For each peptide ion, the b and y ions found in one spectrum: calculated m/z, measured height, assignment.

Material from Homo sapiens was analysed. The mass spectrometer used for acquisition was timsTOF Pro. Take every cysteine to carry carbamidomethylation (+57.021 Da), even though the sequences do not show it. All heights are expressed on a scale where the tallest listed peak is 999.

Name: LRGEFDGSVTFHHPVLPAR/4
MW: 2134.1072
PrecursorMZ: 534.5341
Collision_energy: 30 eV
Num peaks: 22
246.156 547 y2
343.209 868 y3
388.190 503 b7++
395.240 503 y7++
456.257 999 b4
456.293 445 y4
463.770 642 y8++
537.304 656 y9++
555.361 489 y5
587.828 583 y10++
603.325 605 b5
605.299 467 b11++
652.414 423 y6
680.878 510 y12++
709.389 379 y13++
718.352 365 b6
742.357 73 b13++
766.902 467 y14++
775.373 474 b7
789.473 372 y7
840.418 744 b15++
862.405 197 b8

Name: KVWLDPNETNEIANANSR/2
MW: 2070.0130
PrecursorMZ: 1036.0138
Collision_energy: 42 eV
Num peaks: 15
376.194 290 y3
414.250 152 b3
447.231 72 y4
527.334 261 b4
561.274 181 y5
632.311 463 y6
642.361 999 b5
745.395 543 y7
982.499 72 b8
988.481 239 y9
1089.528 485 y10
1326.632 72 b11
1429.667 174 y13
1544.694 333 y14
1657.778 159 y15

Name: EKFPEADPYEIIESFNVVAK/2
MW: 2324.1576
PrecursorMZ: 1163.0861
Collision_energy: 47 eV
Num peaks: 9
317.218 891 y3
405.213 819 b3
530.330 698 y5
631.309 120 b5
677.398 481 y6
702.346 867 b6
764.430 144 y7
817.373 999 b7
1623.826 842 y14

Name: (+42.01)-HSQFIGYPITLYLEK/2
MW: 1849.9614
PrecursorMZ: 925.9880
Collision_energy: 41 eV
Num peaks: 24
267.109 285 b2
276.155 105 y2
389.239 237 y3
395.167 263 b3
542.236 315 b4
552.303 223 y4
655.320 999 b5
665.387 425 y5
712.341 359 b6
766.435 355 y6
875.405 368 b7
879.519 206 y7
972.457 228 b8
976.571 180 y8
1085.542 193 b9
1139.635 206 y9
1186.589 110 b10
1196.656 202 y10
1299.673 232 b11
1309.740 101 y11
1456.809 57 y12
1462.737 180 b12
1575.821 232 b13
1584.867 215 y13

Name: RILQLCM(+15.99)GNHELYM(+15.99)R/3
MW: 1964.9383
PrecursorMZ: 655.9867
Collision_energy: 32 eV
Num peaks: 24
270.192 714 b2
383.277 201 b3
432.705 554 y6++
466.246 395 b7++
485.218 420 y3
489.727 487 y7++
511.335 562 b4
518.237 252 y8++
591.755 604 y9++
598.302 84 y4
620.308 823 b10++
624.419 227 b5
684.829 453 b11++
727.344 999 y5
741.371 739 b12++
784.450 168 b6
848.884 562 y13++
864.403 218 y6
896.421 588 b14++
931.485 252 b7
1035.468 227 y8
1102.550 218 b9
1182.503 378 y9
1239.609 269 b10

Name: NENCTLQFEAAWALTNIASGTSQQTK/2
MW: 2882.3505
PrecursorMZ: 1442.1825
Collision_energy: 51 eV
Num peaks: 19
244.093 763 b2
358.136 456 b3
376.219 362 y3
518.166 440 b4
591.310 999 y5
619.214 110 b5
692.357 275 y6
732.298 173 b6
749.379 519 y7
836.411 244 y8
860.357 315 b7
907.448 338 y9
1007.425 378 b8
1134.575 409 y11
1207.505 346 b10
1235.623 346 y12
1278.542 79 b11
1419.744 212 y14
1464.621 79 b12

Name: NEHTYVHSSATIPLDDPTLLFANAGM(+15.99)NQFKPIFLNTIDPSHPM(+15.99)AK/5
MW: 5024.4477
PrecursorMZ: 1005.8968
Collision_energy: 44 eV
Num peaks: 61
365.185 87 y3
381.152 236 b3
392.195 598 y7++
441.199 941 b7++
449.708 207 y8++
462.238 242 y4
482.199 220 b4
484.715 298 b8++
506.250 242 y9++
528.231 191 b9++
556.774 259 y10++
563.749 427 b10++
599.297 194 y5
613.795 475 y11++
614.273 999 b11++
645.263 188 b5
670.337 145 y12++
670.815 537 b12++
686.329 230 y6
719.341 495 b13++
743.872 204 y13++
744.331 320 b6
775.884 420 b14++
783.382 789 y7
833.397 246 b15++
848.940 323 y15++
881.390 181 b7
890.910 508 b16++
898.409 430 y8
912.987 152 y16++
939.437 32 b17++
968.422 197 b8
986.522 113 y17++
989.961 278 b18++
1011.493 327 y9
1046.503 278 b19++
1050.551 165 y18++
1103.045 158 b20++
1107.572 36 y19++
1112.541 129 y10
1126.491 310 b10
1176.579 158 b21++
1181.090 213 y20++
1209.601 223 y21++
1212.098 71 b22++
1226.583 129 y11
1227.539 74 b11
1245.119 45 y22++
1302.141 288 y23++
1304.638 32 b24++
1337.659 410 y24++
1339.667 81 y12
1340.623 178 b12
1406.666 32 b26++
1411.194 178 y25++
1467.736 65 y26++
1524.278 175 y27++
1550.760 139 b14
1574.802 71 y28++
1623.328 188 y29++
1665.787 129 b15

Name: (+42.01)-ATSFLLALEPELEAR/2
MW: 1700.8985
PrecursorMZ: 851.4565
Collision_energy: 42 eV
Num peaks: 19
215.103 334 b2
246.156 103 y2
302.135 536 b3
375.199 261 y3
449.203 999 b4
488.283 90 y4
562.287 990 b5
617.325 60 y5
675.371 853 b6
714.378 720 y6
746.408 390 b7
843.421 506 y7
859.492 377 b8
956.505 738 y8
988.535 219 b9
1027.542 587 y9
1140.626 334 y10
1253.710 116 y11
1400.778 206 y12